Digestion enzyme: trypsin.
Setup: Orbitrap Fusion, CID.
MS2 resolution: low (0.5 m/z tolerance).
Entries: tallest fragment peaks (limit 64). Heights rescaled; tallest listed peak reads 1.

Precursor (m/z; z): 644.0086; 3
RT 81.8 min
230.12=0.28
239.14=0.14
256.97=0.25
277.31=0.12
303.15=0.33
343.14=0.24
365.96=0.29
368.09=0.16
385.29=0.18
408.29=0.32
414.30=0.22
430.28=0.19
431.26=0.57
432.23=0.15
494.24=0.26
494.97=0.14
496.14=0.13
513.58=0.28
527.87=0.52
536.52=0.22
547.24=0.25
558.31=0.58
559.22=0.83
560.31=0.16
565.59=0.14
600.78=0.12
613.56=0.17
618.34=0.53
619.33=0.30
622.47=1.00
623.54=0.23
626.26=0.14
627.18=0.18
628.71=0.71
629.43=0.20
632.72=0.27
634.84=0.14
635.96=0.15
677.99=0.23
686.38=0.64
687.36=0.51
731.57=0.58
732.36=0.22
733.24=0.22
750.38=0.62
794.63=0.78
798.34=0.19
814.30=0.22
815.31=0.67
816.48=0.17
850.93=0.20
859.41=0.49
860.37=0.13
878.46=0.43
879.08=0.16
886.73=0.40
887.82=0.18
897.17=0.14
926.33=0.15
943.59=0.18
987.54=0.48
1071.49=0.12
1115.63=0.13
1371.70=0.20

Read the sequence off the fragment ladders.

The uncharged mass of the precursor at m/z 644.0086 (3+) is 1929.004 Da.

With water plus a proton (19.018) as the starting point, the y ladder from the C-terminus reads:
y2 303.15: +284.13 = a gap consistent with F + H, or H + M(+15.99), or Q + R
y3 431.26: +128.11 = Q
y4 559.22: +127.96 = Q
y5 687.36: +128.14 = Q
y6 815.31: +127.95 = Q
y7 943.59: +128.28 = Q
y8 1071.49: +127.90 = Q
From: last y ion; to: whole peptide (MH+); difference: 858.52 = an unresolved gap

b-ion series, N-terminus onward, starting at 1.007 (a proton):
b ion 547.24: +546.23 = a gap consistent with M + W, after taking off the terminal +229.16
b ion 618.34: +71.10 = A
b ion 731.57: +113.23 = L/I
b ion 859.41: +127.84 = Q
b ion 987.54: +128.13 = Q
b ion 1115.63: +128.09 = Q
b ion 1371.70: +256.07 = tentatively Q + Q

Result: [546.23]ALQQQQQQQ[284.13], incomplete where a mass is shown. Mass does not tell L from I, so L stands for either.

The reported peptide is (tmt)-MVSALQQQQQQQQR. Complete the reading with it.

(tmt)-MVS accounts for the 546.23 gap (calc. 546.304).
QR accounts for the 284.13 gap (calc. 284.160).
Total: 1929.005 Da calculated, 1929.004 Da from the precursor.

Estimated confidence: high
Identified fragments: 303.15 y2; 431.26 y3; 559.22 y4; 687.36 y5; 815.31 y6; 408.29 y6²⁺; 943.59 y7; 1071.49 y8; 536.52 y8²⁺; 600.78 y9²⁺; 547.24 b3; 618.34 b4; 731.57 b5; 859.41 b6; 987.54 b7; 494.24 b7²⁺; 1115.63 b8; 558.31 b8²⁺; 622.47 b9²⁺; 1371.70 b10; 686.38 b10²⁺; 750.38 b11²⁺; 814.30 b12²⁺; 878.46 b13²⁺; 798.34 y6-NH3; 613.56 b9-H2O²⁺; 560.31 y4 13C; 816.48 y6 13C; 860.37 b6 13C